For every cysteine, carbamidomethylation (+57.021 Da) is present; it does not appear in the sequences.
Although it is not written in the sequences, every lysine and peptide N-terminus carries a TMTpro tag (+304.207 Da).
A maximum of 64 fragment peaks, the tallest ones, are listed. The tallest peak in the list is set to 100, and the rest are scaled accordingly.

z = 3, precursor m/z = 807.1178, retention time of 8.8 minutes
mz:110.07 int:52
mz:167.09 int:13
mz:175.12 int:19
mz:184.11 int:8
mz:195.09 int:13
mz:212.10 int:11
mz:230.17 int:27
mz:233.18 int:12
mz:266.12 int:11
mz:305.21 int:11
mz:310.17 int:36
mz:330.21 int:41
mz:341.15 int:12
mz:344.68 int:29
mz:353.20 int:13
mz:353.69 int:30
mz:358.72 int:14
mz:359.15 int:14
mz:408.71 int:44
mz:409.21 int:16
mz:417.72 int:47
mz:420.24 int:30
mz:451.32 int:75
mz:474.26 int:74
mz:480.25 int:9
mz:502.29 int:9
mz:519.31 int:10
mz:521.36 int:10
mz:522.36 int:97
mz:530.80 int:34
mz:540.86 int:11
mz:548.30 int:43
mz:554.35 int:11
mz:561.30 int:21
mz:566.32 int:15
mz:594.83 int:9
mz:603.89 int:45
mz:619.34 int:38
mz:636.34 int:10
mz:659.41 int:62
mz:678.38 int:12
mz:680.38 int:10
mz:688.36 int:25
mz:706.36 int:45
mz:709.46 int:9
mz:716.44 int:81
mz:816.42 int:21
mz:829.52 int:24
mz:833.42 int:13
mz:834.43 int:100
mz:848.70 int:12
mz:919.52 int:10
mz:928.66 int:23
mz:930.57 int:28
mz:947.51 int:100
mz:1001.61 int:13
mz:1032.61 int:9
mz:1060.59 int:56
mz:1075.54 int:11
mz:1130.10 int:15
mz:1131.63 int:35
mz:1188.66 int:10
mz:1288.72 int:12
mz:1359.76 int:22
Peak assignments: 110.07: Imm-H | 167.09: internal-GH-CO | 195.09: internal-GH | 266.12: internal-GHA | 305.21: whole tag | 330.21: y3 2+ | 358.72: y4 2+ | 359.15: internal-AGTE | 420.24: b1 | 451.32: y1 | 522.36: y2 | 548.30: b2 | 619.34: b3 | 636.34: y10-NH3 2+ | 659.41: y3 | 680.38: y11 2+ | 688.36: b4-H2O | 706.36: b4 | 716.44: y4 | 816.42: b5-H2O | 829.52: y5 | 834.43: b5 | 919.52: a6 | 930.57: y6 | 947.51: b6 | 1001.61: y7 | 1060.59: b7 | 1131.63: b8 | 1188.66: b9 | 1288.72: y10 | 1359.76: y11
Match: DQASQLLAGTEATLGHAK
Match confidence: 0.99
Elemental formula: C92[13C]14H177N25[15N]4O34 | Calculated monoisotopic mass: 2418.3364 Da | Precursor mass error: -2.0 ppm | Intensity explained: 63% | Bonds covered: 16 of 17 | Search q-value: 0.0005 | Protein: Laminin subunit alpha-5 (LAMA5, O15230) | Residues: 2259-2276 | Neutral mass: 2418.332 Da | Stretches of unproven order: T10-E11

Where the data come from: This one is from Homo sapiens. The sample: run type: fraction series; material: spinal cord tissue; extract: high-pH reversed-phase peptide fraction; fraction: 86. Digestion protease: trypsin. Instrument = Orbitrap Astral; fragmentation = HCD.